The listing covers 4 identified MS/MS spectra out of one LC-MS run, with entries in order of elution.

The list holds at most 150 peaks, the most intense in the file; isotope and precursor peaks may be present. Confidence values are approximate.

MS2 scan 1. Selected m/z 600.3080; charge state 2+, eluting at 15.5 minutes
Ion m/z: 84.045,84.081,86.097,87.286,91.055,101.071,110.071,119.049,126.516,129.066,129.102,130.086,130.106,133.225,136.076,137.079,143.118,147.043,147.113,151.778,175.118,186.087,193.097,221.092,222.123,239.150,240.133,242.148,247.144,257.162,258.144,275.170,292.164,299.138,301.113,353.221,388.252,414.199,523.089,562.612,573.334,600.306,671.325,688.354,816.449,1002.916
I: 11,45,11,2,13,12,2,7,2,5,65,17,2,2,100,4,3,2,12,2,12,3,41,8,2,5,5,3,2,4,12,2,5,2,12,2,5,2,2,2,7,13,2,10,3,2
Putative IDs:
1) GYYKDGQLQK (99%)
Molecular formula: C54H82N14O17; Taxon: Priestia megaterium; Neutral mass: 1198.601 Da; Order taken from the database: G1-Y2, G6-Q7
Labelled peaks: immonium Q-NH3 at 84.05 | immonium K-NH3 at 84.08 | immonium L/I at 86.10 | immonium Q at 101.07 | y1-H2O at 129.10 | y1-NH3 at 130.09 | y1-H2O 13C at 130.11 | immonium Y at 136.08 | immonium Y 13C at 137.08 | y1 at 147.11 | int GQ at 186.09 | a2 at 193.10 | b2 at 221.09 | int QL at 242.15 | y2-NH3 at 258.14 | y2 at 275.17 | int YK at 292.16 | int DGQ at 301.11 | y3 at 388.25 | int DGQL at 414.20 | y5 at 573.33 | parent^2+ at 600.31 | y6-NH3 at 671.33 | y6 at 688.35 | y7 at 816.45

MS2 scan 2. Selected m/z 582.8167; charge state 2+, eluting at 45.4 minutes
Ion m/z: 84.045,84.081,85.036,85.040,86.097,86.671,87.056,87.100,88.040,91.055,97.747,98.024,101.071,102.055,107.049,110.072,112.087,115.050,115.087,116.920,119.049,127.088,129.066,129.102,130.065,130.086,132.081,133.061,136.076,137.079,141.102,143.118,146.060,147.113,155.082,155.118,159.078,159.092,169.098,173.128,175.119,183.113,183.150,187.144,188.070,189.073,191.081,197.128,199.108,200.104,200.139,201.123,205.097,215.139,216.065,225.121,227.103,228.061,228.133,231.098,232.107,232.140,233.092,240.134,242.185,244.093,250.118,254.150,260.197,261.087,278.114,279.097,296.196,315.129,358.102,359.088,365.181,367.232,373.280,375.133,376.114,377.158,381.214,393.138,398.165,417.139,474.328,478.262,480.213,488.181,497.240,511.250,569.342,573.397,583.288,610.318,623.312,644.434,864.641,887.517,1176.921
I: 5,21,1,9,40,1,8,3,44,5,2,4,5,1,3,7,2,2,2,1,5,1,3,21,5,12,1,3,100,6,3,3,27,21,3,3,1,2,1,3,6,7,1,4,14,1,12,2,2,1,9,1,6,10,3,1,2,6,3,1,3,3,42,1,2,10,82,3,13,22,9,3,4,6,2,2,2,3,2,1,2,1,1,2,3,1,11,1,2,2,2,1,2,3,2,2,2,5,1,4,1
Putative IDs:
1) NYDQAVTIIK (99%)
Molecular formula: C52H85N13O17; Taxon: Priestia megaterium; Neutral mass: 1163.619 Da; Order taken from the database: N1-Y2
Labelled peaks: immonium Q-NH3 at 84.05 | immonium K-NH3 at 84.08 | immonium L/I at 86.10 | a1 at 87.06 | immonium L/I 13C at 87.10 | immonium D at 88.04 | immonium Q at 101.07 | y1-H2O at 129.10 | y1-NH3 at 130.09 | immonium Y at 136.08 | immonium Y 13C at 137.08 | y1 at 147.11 | int VT-CO at 173.13 | int VT-H2O at 183.11 | int TI-CO at 187.14 | int TI-H2O at 197.13 | int QA at 200.10 | int VT at 201.12 | int TI at 215.14 | y2-H2O at 242.19 | int DQ at 244.09 | a2 at 250.12 | y2 at 260.20 | b2-NH3 at 261.09 | b2 at 278.11 | int YD at 279.10 | int DQA at 315.13 | y3 at 373.28 | b3-H2O at 375.13 | b3-NH3 at 376.11 | b3 at 393.14 | y4 at 474.33 | y5 at 573.40 | y6 at 644.43 | y8 at 887.52

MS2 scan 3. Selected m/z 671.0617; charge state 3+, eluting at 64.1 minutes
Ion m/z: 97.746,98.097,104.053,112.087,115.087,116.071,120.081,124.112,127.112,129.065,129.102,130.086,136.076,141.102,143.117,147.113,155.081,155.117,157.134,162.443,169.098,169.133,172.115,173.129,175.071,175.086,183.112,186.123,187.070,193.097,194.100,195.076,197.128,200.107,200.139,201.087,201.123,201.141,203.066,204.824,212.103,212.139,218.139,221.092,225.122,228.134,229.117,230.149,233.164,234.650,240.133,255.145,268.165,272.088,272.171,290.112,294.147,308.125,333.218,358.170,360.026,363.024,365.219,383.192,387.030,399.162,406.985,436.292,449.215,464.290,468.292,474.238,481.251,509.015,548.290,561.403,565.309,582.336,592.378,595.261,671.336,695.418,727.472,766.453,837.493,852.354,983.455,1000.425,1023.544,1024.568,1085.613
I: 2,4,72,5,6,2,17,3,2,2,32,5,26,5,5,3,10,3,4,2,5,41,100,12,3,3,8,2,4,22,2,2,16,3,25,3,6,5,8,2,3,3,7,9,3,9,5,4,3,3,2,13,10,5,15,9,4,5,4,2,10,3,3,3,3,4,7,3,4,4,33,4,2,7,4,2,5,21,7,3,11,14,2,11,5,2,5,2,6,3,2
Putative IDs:
1) VTKPGLPVPVGEAAINPVPR (90%)
Molecular formula: C92H155N25O25; Taxon: Priestia megaterium; Neutral mass: 2010.163 Da; Order taken from the database: V1-T2, K3-E12, P19-R20
Labelled peaks: immonium R-NH3 at 112.09 | a2 at 173.13 | b2-H2O at 183.11 | y3^2+ at 186.12 | b2 at 201.12 | y4^2+ at 234.65 | y2-NH3 at 255.15 | y2 at 272.17 | y4 at 468.29 | y5-NH3 at 565.31 | y5 at 582.34 | y6 at 695.42 | y7 at 766.45 | y8 at 837.49

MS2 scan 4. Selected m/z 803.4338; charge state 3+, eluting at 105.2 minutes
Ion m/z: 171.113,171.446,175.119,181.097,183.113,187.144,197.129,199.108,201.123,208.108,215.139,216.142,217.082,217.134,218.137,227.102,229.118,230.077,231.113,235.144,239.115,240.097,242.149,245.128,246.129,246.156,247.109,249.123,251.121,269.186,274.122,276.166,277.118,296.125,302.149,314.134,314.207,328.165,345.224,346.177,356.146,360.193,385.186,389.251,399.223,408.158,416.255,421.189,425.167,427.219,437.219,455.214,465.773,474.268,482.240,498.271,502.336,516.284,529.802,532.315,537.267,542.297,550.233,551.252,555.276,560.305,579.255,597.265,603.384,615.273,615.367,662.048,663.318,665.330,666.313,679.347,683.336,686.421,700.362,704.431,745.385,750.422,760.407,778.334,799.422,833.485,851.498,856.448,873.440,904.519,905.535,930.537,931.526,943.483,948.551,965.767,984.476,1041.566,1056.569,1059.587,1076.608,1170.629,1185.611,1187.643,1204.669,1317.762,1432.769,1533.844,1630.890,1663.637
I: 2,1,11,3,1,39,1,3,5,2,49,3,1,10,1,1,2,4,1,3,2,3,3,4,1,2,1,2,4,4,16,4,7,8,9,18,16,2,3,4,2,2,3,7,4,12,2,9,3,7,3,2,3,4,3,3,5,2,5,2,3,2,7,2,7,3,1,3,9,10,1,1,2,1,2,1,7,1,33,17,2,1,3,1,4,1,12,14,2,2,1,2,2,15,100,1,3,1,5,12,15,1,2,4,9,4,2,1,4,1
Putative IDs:
1) TLVYPGFPTDLQQPFTTLLTR (99%)
Molecular formula: C113H174N26O32; Taxon: Priestia megaterium; Neutral mass: 2407.280 Da; Order taken from the database: T1-L2, Y4-F7, P8-T9
Labelled peaks: int PT-CO at 171.11 | y1 at 175.12 | int PT-H2O at 181.10 | a2 at 187.14 | b2-H2O at 197.13 | int PT at 199.11 | int DL-CO at 201.12 | b2 at 215.14 | b2 13C at 216.14 | int TD at 217.08 | int FP-CO at 217.13 | int FP-CO 13C at 218.14 | int DL at 229.12 | int FT-H2O at 231.11 | int LQ at 242.15 | int FP at 245.13 | int FP 13C at 246.13 | int FT at 249.12 | y2 at 276.17 | int PTD-H2O at 296.13 | int PGF at 302.15 | int PTD at 314.13 | b3 at 314.21 | int FPT-H2O at 328.17 | int FPT at 346.18 | int VYP at 360.19 | y3 at 389.25 | int PTDL at 427.22 | y8-H2O^2+ at 465.77 | y4 at 502.34 | y9-H2O^2+ at 529.80 | int PTDLQ at 555.28 | int PFTTL at 560.31 | y5 at 603.38 | int PGFPTD at 615.27 | int PTDLQQ at 683.34 | y6-H2O at 686.42 | y6 at 704.43 | b7-H2O at 760.41 | y7-H2O at 833.49 | y7 at 851.50 | y8-H2O at 930.54 | y8-NH3 at 931.53 | y8 at 948.55 | y9-NH3 at 1059.59 | y9 at 1076.61 | y10-NH3 at 1187.64 | y10 at 1204.67 | y11 at 1317.76 | y12 at 1432.77 | y14 at 1630.89

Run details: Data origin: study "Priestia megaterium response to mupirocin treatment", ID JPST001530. Derived from Priestia megaterium NBRC 15308 = ATCC 14581. The study examines the expression of two isoleucyl-tRNA synthetase genes (ileS1, constitutive; ileS2, stress-induced and conferring mupirocin resistance) in Priestia megaterium. Cells were grown under control conditions and with mupirocin, and their proteomes were analysed. Sample conditions: strain: NBRC 15308 (ATCC 14581). Proteolysis: trypsin. MS instrument: Q Exactive.